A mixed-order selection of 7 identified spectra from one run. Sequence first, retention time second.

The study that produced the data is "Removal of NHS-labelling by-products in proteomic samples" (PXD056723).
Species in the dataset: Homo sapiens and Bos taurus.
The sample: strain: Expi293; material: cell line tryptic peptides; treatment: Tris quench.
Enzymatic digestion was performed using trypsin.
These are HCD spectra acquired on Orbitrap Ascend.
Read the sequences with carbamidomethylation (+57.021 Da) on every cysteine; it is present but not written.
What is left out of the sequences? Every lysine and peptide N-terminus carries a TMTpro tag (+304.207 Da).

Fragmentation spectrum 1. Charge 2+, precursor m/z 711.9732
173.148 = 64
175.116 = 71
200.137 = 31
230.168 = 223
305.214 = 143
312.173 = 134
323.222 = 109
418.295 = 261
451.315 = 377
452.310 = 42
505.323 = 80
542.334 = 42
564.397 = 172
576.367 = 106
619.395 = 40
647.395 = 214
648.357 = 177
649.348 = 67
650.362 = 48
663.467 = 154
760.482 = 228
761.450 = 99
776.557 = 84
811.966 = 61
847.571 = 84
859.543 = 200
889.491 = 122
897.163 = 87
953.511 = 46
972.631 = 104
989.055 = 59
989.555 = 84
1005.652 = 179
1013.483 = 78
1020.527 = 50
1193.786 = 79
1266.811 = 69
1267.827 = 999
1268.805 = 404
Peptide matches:
* LSAAIVLK | 99%
Ion assignments: 305.214 cleaved tag; 418.295 b(1); 451.315 y(1); 505.323 b(2); 564.397 y(2); 576.367 b(3); 647.395 b(4); 663.467 y(3); 760.482 b(5); 776.557 y(4); 859.543 b(6); 972.631 b(7); 1005.652 y(7)
Retention time: 68.1 min

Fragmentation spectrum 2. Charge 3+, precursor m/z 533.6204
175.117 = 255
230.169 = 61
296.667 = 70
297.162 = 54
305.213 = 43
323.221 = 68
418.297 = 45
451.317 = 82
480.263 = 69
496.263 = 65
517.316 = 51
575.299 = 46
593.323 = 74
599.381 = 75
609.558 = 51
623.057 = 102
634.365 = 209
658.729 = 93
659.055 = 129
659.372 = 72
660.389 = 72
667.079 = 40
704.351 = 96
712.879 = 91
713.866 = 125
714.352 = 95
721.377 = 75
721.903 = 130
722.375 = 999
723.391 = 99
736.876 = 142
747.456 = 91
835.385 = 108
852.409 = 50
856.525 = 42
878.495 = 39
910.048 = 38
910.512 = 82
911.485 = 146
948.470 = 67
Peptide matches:
* TEVLMENFRR | 99%
Ion assignments: 175.117 y(1); 296.667 y(4)²⁺; 305.213 cleaved tag; 575.299 y(4)-NH3; 634.365 b(3); 704.351 y(5)-NH3; 712.879 b(9)²⁺; 721.377 y(5); 747.456 b(4); 835.385 y(6)-NH3; 852.409 y(6); 878.495 b(5); 948.470 y(7)-NH3
Retention time: 50.7 min

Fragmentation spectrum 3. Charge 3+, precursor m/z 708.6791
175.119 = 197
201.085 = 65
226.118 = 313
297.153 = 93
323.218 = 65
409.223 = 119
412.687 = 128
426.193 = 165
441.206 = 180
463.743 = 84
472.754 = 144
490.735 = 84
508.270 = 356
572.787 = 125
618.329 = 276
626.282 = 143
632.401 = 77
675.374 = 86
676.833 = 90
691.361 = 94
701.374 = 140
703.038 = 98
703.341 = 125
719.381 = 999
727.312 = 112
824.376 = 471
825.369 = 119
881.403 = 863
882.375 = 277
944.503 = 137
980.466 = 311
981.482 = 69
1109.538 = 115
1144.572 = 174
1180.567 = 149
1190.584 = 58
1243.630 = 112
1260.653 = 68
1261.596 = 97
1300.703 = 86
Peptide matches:
* PSETPQAEVGPTGCPHR | 99%
Ion assignments: 175.119 y(1); 201.085 int(AE); 226.118 int(PQ); 297.153 int(PQA); 409.223 y(3); 412.687 y(7)²⁺; 426.193 int(PQAE); 441.206 y(8)²⁺; 490.735 y(9)²⁺; 626.282 y(5); 701.374 b(4)-H2O; 703.341 y(13)²⁺; 719.381 b(4); 824.376 y(7); 881.403 y(8); 944.503 b(6); 980.466 y(9); 1109.538 y(10); 1144.572 b(8); 1180.567 y(11); 1243.630 b(9)
Retention time: 31.9 min

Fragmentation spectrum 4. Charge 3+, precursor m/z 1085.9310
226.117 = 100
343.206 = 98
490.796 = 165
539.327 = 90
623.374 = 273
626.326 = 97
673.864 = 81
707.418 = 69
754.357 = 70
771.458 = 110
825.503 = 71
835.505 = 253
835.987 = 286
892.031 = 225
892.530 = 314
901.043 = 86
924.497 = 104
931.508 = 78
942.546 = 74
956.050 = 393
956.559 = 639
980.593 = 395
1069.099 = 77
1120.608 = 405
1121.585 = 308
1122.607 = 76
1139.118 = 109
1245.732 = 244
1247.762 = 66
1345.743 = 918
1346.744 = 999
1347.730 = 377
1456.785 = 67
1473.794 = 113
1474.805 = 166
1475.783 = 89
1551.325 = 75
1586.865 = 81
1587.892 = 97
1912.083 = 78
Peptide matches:
* NKEPPAPAQQLQPQPVAVQGPEPAR | 99%
Ion assignments: 226.117 int(QP); 343.206 y(3); 490.796 b(3)²⁺; 539.327 b(4)²⁺; 623.374 b(6)²⁺; 626.326 y(6); 707.418 b(8)²⁺; 771.458 b(9)²⁺; 892.031 b(11)²⁺; 892.530 b(11)²⁺ iso1; 924.497 y(9); 956.050 b(12)²⁺; 956.559 b(12)²⁺ iso1; 980.593 b(3); 1120.608 y(11); 1245.732 b(6); 1345.743 y(13); 1346.744 y(13) iso1; 1473.794 y(14); 1474.805 y(14) iso1; 1586.865 y(15)
Retention time: 45.6 min

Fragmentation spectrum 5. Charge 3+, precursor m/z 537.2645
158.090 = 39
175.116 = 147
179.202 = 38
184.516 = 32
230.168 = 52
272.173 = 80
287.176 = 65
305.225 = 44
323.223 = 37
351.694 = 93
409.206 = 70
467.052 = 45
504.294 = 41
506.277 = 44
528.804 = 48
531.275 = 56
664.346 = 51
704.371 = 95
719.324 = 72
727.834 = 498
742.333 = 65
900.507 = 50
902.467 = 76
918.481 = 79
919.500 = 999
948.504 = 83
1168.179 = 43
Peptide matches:
* QACEDELRER | 99%
Ion assignments: 158.090 y(1)-NH3; 175.116 y(1); 287.176 y(4)²⁺; 351.694 y(5)²⁺; 409.206 y(6)²⁺
Retention time: 27.7 min

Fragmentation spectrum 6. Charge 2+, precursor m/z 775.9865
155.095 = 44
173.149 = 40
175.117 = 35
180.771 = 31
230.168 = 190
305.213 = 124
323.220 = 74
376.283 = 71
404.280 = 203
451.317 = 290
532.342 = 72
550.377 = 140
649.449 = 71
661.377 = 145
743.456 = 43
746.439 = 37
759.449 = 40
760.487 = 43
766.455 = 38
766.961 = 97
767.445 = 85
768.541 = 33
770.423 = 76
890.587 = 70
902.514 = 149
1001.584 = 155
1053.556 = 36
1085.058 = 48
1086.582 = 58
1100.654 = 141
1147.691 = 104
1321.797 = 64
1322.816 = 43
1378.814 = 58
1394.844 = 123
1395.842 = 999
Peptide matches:
* VQEIQVVK | 99%
Ion assignments: 305.213 cleaved tag; 376.283 a(1); 404.280 b(1); 451.317 y(1); 532.342 b(2); 550.377 y(2); 649.449 y(3); 661.377 b(3); 760.487 y(4)-NH3; 890.587 y(5); 902.514 b(5); 1001.584 b(6); 1100.654 b(7); 1147.691 y(7)
Retention time: 53.0 min

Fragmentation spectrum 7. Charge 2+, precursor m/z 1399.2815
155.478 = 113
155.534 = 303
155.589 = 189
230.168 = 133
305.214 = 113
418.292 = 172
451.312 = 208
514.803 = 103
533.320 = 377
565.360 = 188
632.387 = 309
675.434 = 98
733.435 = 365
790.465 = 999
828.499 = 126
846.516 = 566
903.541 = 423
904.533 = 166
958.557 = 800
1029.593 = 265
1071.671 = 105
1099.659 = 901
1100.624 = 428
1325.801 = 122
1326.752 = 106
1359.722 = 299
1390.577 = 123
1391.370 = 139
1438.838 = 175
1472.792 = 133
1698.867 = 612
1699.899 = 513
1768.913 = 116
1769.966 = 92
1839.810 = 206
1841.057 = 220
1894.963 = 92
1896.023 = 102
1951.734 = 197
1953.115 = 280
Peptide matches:
* LDVTLGPVPEIGGSEAPAPQNK | 90%
Ion assignments: 305.214 cleaved tag; 418.292 b(1); 451.312 y(1); 533.320 b(2); 565.360 y(2); 632.387 b(3); 733.435 b(4); 790.465 y(4); 828.499 b(5)-H2O; 846.516 b(5); 903.541 b(6); 958.557 y(6); 1029.593 y(7); 1071.671 a(8); 1099.659 b(8); 1359.722 y(11); 1438.838 b(11); 1472.792 y(12); 1698.867 y(14)
Retention time: 72.4 min